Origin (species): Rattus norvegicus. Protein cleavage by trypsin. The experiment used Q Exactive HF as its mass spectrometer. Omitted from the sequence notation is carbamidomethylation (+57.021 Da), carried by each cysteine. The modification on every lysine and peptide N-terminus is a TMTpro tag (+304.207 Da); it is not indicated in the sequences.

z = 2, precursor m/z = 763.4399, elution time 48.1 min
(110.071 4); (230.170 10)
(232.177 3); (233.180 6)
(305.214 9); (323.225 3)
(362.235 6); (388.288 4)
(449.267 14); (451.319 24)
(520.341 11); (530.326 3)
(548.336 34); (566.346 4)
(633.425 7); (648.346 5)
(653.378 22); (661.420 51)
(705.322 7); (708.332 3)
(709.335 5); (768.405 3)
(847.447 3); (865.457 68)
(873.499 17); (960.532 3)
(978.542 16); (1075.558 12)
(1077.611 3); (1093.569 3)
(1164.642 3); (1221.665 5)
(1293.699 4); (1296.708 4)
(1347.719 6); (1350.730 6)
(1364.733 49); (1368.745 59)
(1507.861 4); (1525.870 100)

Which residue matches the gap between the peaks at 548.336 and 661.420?
The residue matching the gap of 113.084 is leucine or isoleucine (L/I), residue mass 113.084.

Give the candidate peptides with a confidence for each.
1. GSVLPDSDK 0.99

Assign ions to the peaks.
parent 1525.870
y5 865.457
b4 661.420
b3 548.336
y1 451.319
y3 653.378
b6 873.499
y6 978.542
b2 449.267
b8 1075.558
a3 520.341
whole tag 305.214
a4 633.425
b1 362.235
y2 566.346
y8 1164.642
y4 768.405
y7 1077.611
b7 960.532
b3-H2O 530.326
y5-H2O 847.447

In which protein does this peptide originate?
Sterol carrier protein 2 (Scp2, P11915), residues 483 to 491; number of other genes with the same peptide: 1.